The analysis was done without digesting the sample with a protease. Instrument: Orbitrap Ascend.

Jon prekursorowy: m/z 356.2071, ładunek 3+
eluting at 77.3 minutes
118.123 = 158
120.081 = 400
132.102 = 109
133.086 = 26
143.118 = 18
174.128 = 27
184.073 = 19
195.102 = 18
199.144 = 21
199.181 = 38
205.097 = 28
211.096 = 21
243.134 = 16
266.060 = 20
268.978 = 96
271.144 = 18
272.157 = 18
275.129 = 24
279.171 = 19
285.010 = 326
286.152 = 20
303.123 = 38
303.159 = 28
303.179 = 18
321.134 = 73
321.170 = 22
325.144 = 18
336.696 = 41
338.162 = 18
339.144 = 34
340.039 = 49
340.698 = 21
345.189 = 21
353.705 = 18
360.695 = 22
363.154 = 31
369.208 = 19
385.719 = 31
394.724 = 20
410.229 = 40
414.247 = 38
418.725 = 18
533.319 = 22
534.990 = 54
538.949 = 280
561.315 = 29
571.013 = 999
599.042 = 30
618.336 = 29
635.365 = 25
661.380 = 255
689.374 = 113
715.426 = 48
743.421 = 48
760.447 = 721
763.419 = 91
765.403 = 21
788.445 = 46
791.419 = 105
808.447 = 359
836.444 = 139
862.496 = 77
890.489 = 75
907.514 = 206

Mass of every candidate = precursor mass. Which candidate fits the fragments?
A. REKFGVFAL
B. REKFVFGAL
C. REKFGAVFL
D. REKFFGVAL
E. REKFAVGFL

C, namely REKFGAVFL.

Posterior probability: 99%
Assignments: 760.447: a(7), 120.081: imm F, 661.380: a(6), 689.374: b(6), 132.102: y(1), 788.445: b(7), 414.247: b(3), 385.719: b(7)-H2O++, 618.336: b(5), 561.315: b(4), 533.319: a(4), 345.189: b(6)++, 286.152: b(2), 394.724: b(7)++, 279.171: y(2), 272.157: b(4)-H2O++